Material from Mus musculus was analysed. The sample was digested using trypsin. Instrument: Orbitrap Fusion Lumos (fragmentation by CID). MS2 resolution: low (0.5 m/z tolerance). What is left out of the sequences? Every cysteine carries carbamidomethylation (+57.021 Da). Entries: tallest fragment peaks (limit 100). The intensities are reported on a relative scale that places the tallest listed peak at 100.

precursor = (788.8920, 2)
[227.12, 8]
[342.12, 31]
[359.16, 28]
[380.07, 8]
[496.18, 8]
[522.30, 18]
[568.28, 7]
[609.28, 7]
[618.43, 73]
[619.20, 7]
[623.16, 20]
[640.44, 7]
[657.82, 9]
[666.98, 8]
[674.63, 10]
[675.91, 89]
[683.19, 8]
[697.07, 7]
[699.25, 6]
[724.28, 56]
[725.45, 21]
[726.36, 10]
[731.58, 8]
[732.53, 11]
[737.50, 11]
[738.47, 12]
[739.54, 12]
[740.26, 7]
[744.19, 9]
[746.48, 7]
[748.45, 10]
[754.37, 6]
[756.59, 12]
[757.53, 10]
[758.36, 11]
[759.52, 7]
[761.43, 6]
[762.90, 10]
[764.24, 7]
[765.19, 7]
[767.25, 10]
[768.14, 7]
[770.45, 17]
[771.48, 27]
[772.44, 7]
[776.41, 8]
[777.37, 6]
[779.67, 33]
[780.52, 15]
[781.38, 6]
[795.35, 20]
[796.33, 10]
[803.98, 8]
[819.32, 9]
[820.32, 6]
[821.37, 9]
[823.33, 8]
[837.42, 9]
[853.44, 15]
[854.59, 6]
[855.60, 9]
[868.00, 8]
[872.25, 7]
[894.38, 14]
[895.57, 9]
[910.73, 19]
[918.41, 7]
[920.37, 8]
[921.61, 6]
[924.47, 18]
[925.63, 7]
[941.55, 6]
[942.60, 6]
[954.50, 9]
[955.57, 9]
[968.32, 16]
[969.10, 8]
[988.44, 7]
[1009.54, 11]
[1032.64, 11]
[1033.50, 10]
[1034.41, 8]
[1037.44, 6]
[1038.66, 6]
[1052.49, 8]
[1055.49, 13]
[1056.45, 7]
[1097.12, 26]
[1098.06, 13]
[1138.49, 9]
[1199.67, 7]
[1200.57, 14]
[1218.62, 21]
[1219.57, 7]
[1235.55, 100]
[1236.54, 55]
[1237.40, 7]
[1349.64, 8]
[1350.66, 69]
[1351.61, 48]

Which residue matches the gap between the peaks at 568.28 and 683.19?
The match is aspartate (D): gap 114.91, residue mass 115.03.

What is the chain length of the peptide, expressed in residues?
Number of residues: 14.

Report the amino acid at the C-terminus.
Lysine (K).

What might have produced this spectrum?
1) LLDPEDVATTYPDK (confidence 99%)

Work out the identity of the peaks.
227.12 b2; 342.12 b3; 359.16 y3; 522.30 y4; 568.28 b5; 618.43 y11(2+); 623.16 y5; 675.91 y12(2+); 683.19 b6; 724.28 y6; 725.45 y6 M+1; 732.53 y13(2+); 754.37 a7; 764.24 b7-18; 779.67 parent-18(2+); 795.35 y7; 796.33 y7 M+1; 853.44 b8; 854.59 b8 M+1; 894.38 y8; 895.57 y8 M+1; 954.50 b9; 1009.54 y9; 1037.44 b10-18; 1055.49 b10; 1056.45 b10 M+1; 1138.49 y10; 1200.57 b11-18; 1218.62 b11; 1219.57 b11 M+1; 1235.55 y11; 1236.54 y11 M+1; 1350.66 y12; 1351.61 y12 M+1